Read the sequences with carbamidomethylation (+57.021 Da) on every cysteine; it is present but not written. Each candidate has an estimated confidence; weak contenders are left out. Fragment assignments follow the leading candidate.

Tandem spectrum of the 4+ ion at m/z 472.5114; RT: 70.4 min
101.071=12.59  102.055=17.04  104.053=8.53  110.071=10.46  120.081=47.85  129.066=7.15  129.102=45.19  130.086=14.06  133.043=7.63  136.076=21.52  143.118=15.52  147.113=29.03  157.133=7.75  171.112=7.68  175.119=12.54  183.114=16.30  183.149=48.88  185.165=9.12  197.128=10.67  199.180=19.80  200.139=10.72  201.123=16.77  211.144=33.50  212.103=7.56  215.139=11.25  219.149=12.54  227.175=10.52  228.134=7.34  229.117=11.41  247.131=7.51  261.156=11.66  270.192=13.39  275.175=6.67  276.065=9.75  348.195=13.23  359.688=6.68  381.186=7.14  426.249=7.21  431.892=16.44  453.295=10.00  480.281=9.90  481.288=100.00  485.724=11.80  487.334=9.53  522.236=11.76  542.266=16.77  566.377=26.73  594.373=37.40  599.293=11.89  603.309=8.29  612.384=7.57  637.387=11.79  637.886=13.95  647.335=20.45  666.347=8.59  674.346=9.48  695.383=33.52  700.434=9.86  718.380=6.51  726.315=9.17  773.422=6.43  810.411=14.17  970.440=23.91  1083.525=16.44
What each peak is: y1 +K 147.113 | y3 +GG 261.156 | y7 695.383 | y7++ 348.195 | y8 +D 810.411 | y9 +C 970.440 | y9++ 485.724 | y10 +I 1083.525 | y10++ 542.266 | y12++ +PI 647.335 | y12+++ 431.892 | b2 +RI 270.192 | b4 +PN 481.288 | b5 +L 594.373 | y1-H2O 129.102 | y1-NH3 130.086 | b3-H2O++ 175.119 | a4 453.295 | a5 566.377 | int(IGG) 228.134 | H immonium 110.071 | C(cam) immonium 133.043
Rank 1: RIPNLPIICDPSHIGGK - high, 99%
PTMs: only the fixed ones
Chemical formula: C83H139N25O23S
Calculated monoisotopic mass: 1886.0196 Da
Precursor mass error: -1.7 ppm
Intensity explained: 47%
Cleavages seen: 9 of 16
Measured neutral mass: 1886.016 Da

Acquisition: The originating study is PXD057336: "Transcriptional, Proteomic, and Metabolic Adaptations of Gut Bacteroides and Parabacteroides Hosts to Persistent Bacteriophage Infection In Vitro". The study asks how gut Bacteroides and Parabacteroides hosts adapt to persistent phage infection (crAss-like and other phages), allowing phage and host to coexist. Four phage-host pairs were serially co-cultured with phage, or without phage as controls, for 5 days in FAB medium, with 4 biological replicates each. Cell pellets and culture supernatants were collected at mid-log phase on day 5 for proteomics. Digestion: trypsin. Acquisition: HCD on Orbitrap Exploris 480.